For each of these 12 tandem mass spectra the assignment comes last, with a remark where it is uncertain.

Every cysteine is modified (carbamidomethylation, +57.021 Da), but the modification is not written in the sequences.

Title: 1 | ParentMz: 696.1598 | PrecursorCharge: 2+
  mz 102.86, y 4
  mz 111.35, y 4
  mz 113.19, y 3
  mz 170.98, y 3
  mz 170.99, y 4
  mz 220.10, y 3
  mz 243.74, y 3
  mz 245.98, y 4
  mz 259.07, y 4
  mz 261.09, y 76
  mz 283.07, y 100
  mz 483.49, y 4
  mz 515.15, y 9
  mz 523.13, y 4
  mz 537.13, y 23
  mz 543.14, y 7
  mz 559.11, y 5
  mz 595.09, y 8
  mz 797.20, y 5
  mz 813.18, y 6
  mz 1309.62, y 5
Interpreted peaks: -
Peptide call: none found

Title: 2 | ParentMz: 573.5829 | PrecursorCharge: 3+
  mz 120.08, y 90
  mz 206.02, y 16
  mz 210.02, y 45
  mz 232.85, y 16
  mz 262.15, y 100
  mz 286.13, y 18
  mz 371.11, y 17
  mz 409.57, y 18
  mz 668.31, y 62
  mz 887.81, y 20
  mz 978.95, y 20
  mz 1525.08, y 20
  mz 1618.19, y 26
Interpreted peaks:
y2 262.15
y5^2 286.13
y6 668.31
F immonium 120.08
Peptide call: HGCTTAFEFPHGDSR
P(correct): 0.60

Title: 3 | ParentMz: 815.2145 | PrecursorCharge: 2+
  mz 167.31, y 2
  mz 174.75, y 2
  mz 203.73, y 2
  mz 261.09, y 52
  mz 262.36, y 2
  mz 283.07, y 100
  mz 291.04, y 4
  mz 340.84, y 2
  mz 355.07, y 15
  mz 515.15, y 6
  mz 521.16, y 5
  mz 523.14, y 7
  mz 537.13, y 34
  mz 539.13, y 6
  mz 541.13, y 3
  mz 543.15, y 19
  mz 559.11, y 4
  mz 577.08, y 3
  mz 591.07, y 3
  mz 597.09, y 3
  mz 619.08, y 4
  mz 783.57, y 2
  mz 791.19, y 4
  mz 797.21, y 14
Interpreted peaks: -
Peptide call: none found

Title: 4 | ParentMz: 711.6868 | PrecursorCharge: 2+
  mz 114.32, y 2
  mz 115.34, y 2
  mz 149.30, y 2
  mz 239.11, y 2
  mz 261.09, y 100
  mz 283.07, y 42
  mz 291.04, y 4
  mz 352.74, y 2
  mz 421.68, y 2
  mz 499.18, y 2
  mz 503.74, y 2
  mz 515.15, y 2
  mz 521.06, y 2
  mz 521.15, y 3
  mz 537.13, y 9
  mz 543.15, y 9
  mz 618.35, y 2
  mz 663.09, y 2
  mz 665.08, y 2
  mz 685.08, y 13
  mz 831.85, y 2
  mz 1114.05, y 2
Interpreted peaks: -
Peptide call: not identified

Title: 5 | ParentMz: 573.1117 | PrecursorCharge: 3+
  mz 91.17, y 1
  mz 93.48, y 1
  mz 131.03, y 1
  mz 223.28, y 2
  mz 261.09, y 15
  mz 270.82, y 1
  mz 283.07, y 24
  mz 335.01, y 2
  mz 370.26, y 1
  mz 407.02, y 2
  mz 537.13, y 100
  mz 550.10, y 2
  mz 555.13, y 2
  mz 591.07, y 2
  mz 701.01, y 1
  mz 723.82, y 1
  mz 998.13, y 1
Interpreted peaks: -
Peptide call: unassigned

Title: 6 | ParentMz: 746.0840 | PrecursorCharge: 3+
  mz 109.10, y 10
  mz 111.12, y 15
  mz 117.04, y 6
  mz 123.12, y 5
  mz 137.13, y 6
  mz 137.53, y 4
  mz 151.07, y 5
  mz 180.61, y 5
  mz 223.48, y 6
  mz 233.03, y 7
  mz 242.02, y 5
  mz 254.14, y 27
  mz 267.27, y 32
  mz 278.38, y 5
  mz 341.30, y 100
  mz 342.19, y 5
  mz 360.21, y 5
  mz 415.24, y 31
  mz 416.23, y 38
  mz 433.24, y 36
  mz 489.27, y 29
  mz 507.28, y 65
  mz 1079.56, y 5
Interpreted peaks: -
Peptide call: unassigned

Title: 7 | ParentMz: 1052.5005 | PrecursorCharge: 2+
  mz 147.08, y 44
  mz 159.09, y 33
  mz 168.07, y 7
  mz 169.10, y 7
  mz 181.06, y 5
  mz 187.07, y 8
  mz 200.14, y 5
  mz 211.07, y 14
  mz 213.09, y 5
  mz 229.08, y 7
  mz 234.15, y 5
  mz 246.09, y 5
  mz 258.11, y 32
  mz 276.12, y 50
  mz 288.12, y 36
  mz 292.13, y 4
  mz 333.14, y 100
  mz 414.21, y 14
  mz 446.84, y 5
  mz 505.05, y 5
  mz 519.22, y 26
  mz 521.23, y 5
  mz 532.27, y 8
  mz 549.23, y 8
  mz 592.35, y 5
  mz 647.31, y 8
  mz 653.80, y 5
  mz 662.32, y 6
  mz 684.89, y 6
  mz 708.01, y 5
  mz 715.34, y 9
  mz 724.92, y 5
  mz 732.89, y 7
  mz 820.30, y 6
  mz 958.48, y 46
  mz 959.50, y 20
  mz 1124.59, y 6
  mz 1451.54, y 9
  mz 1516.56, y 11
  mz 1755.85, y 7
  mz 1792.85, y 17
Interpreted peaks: -
Peptide call: unknown

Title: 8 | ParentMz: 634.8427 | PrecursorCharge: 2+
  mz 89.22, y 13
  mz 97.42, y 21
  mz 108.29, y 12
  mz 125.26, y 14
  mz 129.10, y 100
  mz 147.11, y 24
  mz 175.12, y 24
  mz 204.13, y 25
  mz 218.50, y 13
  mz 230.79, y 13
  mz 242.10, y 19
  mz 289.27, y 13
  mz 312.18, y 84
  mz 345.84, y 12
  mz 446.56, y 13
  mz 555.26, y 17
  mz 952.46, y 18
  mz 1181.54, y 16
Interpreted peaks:
y1 147.11
y2 204.13
b8 952.46
y1-18 129.10
Peptide call: RMPNPDIQLGK
P(correct): 0.90
Molecular formula: C54H93N17O16S
Backbone bonds with an ion: 3 of 10

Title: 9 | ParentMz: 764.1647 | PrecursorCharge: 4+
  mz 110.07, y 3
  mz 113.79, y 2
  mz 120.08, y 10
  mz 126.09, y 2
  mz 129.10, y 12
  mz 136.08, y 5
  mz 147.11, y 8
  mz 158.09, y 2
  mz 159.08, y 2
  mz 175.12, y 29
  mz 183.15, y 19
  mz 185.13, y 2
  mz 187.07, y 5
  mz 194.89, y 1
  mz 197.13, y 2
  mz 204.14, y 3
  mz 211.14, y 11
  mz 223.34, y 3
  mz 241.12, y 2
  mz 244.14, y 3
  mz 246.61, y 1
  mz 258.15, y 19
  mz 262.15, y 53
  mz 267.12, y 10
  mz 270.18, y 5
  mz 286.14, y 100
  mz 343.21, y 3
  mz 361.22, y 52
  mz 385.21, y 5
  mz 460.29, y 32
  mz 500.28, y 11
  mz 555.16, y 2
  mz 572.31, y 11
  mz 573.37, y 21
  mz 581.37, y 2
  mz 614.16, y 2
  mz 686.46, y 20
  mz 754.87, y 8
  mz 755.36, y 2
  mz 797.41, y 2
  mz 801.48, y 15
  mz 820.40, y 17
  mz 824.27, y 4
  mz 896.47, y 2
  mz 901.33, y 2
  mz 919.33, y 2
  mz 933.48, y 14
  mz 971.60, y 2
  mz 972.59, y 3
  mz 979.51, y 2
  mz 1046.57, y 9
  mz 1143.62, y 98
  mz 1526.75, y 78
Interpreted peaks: -
Peptide call: no peptide assigned

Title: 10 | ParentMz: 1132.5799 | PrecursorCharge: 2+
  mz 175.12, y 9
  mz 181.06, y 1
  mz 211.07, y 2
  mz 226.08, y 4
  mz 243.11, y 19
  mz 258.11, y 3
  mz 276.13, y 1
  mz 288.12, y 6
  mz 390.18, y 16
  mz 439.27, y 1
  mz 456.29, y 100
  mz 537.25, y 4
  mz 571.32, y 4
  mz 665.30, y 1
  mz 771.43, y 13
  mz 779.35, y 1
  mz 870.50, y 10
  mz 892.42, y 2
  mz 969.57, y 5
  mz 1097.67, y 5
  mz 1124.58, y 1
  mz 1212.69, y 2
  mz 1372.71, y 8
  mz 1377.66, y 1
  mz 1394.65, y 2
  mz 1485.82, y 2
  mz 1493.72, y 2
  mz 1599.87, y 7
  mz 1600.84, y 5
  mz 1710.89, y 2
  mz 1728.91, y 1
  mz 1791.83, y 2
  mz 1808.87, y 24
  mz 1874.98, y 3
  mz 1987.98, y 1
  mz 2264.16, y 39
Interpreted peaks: -
Peptide call: no confident match

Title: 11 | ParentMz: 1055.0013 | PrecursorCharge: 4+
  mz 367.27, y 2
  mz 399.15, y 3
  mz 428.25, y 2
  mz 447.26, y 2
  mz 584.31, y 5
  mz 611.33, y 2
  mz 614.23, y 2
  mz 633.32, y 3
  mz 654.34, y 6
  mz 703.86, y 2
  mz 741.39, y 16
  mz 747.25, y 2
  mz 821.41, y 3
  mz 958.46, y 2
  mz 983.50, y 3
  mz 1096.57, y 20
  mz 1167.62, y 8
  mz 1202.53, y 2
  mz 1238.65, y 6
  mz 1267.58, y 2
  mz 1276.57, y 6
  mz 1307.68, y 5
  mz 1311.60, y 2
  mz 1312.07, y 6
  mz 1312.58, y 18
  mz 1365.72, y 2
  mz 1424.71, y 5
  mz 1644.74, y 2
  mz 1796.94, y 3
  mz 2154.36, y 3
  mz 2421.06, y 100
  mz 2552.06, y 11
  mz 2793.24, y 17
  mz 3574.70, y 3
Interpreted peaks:
y4 447.26
y6 633.32
y8 821.41
y9 958.46
y12 1311.60
y15 1644.74
y22 2421.06
y23 2552.06
y23^2 1276.57
y24^2 1312.07
y26 2793.24
b9 983.50
b10 1096.57
b11 1167.62
b11^2 584.31
b12 1238.65
b15^2 741.39
b18 1796.94
y22-17^2 1202.53
b13-18 1307.68
b13-18^2 654.34
internal-PADD 399.15
Peptide call: SATNEPNRLIAASVGLAMPADDSQYGYLSEHHSTGETAQK
P(correct): 0.90
Molecular formula: C178H278N52O65S
Backbone bonds with an ion: 15 of 39

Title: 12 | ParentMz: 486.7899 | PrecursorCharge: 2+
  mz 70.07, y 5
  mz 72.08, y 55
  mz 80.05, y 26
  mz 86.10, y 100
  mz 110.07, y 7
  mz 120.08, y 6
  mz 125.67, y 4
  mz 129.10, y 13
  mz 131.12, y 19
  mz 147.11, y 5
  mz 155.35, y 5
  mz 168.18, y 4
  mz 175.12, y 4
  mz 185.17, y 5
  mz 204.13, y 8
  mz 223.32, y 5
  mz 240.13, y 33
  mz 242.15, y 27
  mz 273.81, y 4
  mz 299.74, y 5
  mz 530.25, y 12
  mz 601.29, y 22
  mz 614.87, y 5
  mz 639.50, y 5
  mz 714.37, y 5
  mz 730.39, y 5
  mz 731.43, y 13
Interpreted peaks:
y1 147.11
y2 204.13
y7 731.43
b2 242.15
y1-18 129.10
V immonium 72.08
L/I immonium 86.10
Peptide call: LQILVSDGK
P(correct): 0.45

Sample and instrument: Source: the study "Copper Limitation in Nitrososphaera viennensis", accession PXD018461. Species: Nitrososphaera viennensis EN76. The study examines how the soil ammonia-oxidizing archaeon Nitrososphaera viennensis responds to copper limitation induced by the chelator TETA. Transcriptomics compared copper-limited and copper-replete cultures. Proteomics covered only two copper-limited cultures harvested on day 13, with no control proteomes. Biomass filtered, bead-beating lysis, TRIzol protein extraction, methanol/acetone wash, in-solution Lys-C/trypsin digestion, desalting; 0.5 µg peptides on EASY-Spray C18, label-free DDA HCD on Q Exactive Plus. The protease used was trypsin. Mass spectrometer used: Q Exactive Plus. Note that fragments of known charge are reported as if singly charged.